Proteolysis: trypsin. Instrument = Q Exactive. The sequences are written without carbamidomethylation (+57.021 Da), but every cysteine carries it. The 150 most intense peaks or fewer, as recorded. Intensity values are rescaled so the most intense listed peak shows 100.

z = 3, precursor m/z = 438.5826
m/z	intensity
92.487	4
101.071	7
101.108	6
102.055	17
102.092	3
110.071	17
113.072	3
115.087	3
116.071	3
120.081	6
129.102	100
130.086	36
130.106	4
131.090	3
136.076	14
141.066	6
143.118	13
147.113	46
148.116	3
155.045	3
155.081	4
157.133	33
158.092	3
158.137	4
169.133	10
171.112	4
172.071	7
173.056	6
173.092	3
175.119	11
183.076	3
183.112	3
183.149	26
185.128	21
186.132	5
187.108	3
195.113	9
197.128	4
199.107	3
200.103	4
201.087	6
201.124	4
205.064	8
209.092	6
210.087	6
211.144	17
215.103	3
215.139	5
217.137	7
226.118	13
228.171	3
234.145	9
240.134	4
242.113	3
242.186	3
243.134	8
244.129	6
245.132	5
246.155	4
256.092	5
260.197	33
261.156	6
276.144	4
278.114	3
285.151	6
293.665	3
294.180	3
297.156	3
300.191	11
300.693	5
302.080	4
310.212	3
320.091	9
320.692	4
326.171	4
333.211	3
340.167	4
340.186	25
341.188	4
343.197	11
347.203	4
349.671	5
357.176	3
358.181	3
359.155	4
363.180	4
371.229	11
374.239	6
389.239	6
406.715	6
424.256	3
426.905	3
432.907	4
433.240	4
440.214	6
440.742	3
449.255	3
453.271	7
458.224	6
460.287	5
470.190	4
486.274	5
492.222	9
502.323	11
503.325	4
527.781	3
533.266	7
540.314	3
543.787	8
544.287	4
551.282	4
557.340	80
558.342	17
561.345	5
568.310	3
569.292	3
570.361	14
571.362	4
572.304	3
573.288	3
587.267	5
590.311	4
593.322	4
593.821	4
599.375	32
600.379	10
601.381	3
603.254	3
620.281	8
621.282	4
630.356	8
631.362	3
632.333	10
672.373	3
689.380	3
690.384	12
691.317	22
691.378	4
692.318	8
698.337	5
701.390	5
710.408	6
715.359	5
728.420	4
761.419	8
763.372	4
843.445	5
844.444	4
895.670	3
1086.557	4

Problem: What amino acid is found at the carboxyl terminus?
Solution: K = lysine.

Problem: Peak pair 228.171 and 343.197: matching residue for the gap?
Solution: Subtraction gives 115.026, which matches the residue mass of aspartate (D) (115.027).

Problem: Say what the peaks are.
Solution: y1 +K at 147.113, y2 +L at 260.197, y3 +E at 389.239, y4 +L at 502.323, y5 +P at 599.375, y5++ at 300.191, y6 +E at 728.420, y7 +D at 843.445, y8++ +K at 486.274, y9 +D at 1086.557, y9++ at 543.787, y10++ +V at 593.322, b2 +KV at 228.171, b3 +D at 343.197, b5++ +KD at 293.665, b6 +E at 715.359, b6++ at 358.181, y1-H2O at 129.102, y1-NH3 at 130.086, y2-H2O at 242.186, y3-H2O at 371.229, y6-H2O at 710.408, b2-NH3 at 211.144, b3-NH3 at 326.171, b5-H2O at 568.310, b5-NH3 at 569.292, b5-NH3++ at 285.151, b6-NH3 at 698.337, b6-NH3++ at 349.671, a1 at 101.108, parent-NH3+++ at 432.907, internal-EPL at 340.186, internal-DKD at 359.155, internal-PLEL at 453.271, internal-VDKD at 458.224, E immonium at 102.055, y1-H2O M+1 at 130.106, y1-NH3 M+1 at 131.090, y1 M+1 at 148.116, y5++ M+1 at 300.693, internal-EPL M+1 at 341.188, parent-NH3+++ M+1 at 433.240, y4 M+1 at 503.325, y9++ M+1 at 544.287, y10++ M+1 at 593.821, y5 M+1 at 600.379, y5 M+2 at 601.381, y7 M+1 at 844.444

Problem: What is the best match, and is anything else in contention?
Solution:
1. KVDKDEPLELK | firm

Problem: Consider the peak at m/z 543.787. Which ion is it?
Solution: It is y9++ at m/z 543.787: the last 9 residues (DKDEPLELK), charge 2+.

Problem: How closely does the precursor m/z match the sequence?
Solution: Taking 438.5819 as the calculated m/z, the error equals +1.6 ppm.

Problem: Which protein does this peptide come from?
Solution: Cytochrome P450 3A (LOC115579252, A0A671TVE8), residues 163 to 173; the same sequence is also encoded elsewhere (other genes: 1).

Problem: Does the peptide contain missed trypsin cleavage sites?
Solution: Yes, 2: after K1 and K4.